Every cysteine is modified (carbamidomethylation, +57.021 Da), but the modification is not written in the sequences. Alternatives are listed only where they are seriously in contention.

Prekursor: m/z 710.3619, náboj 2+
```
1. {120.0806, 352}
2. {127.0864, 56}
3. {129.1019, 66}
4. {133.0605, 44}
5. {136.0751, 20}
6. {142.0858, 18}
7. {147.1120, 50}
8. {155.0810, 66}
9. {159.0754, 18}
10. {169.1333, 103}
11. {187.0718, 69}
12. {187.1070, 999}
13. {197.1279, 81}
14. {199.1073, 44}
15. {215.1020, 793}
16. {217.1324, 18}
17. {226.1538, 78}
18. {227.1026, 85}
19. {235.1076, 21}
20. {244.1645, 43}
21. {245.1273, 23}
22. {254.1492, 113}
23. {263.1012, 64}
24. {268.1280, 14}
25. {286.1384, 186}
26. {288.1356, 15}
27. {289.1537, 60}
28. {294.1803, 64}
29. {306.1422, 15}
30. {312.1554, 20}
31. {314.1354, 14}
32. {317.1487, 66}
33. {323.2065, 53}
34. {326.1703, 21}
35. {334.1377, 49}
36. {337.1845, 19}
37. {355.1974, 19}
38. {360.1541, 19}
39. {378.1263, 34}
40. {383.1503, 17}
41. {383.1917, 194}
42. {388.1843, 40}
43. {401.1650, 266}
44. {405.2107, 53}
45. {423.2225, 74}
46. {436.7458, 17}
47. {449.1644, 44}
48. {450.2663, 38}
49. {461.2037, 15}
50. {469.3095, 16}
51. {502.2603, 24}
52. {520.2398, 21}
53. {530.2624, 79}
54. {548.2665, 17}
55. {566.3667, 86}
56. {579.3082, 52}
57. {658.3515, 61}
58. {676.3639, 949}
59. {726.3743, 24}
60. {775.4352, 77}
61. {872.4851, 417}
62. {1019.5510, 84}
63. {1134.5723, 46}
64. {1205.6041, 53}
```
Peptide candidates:
  DVADFPVPGVEFK 99%
Molecular formula: C67H98N14O20
Theoretical neutral mass: 1418.7082 Da
Intensity explained: 85%
Ion assignments: {"147.1120": "y1", "294.1803": "y2", "423.2225": "y3", "579.3082": "y5", "676.3639": "y6", "775.4352": "y7", "872.4851": "y8", "436.7458": "y8^2+", "1019.5510": "y9", "1134.5723": "y10", "215.1020": "b2", "286.1384": "b3", "401.1650": "b4", "129.1019": "y1-18", "405.2107": "y3-18", "658.3515": "y6-18", "268.1280": "b3-18", "383.1503": "b4-18", "187.1070": "a2", "127.0864": "PG-28 internal", "155.0810": "PG internal", "159.0754": "AD-28 internal", "169.1333": "PV-28 internal", "187.0718": "AD internal", "197.1279": "PV internal", "217.1324": "FP-28 internal", "235.1076": "DF-28 internal", "245.1273": "FP internal", "254.1492": "VPG internal", "263.1012": "DF internal", "334.1377": "ADF internal", "360.1541": "DFP internal", "383.1917": "PGVE internal", "450.2663": "PVPGV internal", "530.2624": "PGVEF internal", "120.0806": "imm F"}

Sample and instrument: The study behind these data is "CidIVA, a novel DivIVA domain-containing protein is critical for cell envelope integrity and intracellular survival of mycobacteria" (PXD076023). Experimental condition: organism: Mycobacterium smegmatis; material: cell lysate immunoprecipitate; treatment: anti-FLAG pull-down; time: 12 h growth. Digestion of the proteins employed trypsin. How were the spectra acquired? On orbitrap, using HCD.